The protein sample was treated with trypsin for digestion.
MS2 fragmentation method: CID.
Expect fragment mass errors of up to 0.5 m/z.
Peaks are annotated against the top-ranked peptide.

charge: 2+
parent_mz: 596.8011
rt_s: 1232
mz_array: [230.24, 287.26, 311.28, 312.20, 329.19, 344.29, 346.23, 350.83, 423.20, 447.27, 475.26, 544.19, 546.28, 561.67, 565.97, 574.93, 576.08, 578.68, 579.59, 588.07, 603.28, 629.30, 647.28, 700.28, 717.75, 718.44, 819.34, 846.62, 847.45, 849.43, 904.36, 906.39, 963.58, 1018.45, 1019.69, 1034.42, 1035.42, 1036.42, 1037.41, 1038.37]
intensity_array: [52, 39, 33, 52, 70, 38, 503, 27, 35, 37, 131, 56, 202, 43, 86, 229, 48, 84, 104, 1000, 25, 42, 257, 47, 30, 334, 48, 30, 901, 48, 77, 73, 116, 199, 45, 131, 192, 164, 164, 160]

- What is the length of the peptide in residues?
  Residue count: 10.

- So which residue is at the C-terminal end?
  R (arginine).

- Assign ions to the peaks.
  y3+ 346.23, y6+ 647.28, y7+ 718.44, y8+ 849.43, y9+ 906.39, b1+ 287.26, b2+ 344.29, b7+ 847.45, b8+ 904.36, b9+ 1018.45, y3-NH3+ 329.19, a3+ 447.27, a7+ 819.34, y4+ or b3+ 475.26, y5+ or b4+ 546.28, precursor-H2O++ 588.07

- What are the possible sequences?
  (tmt)-GGMATAEGNR (confidence 99%)

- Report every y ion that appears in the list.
  y3, y6, y7, y8 and y9.

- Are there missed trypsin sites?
  The peptide contains none.

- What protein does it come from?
  Nonsense-mediated mRNA decay factor SMG8 (Smg8, Q8VE18), residues 118 to 127.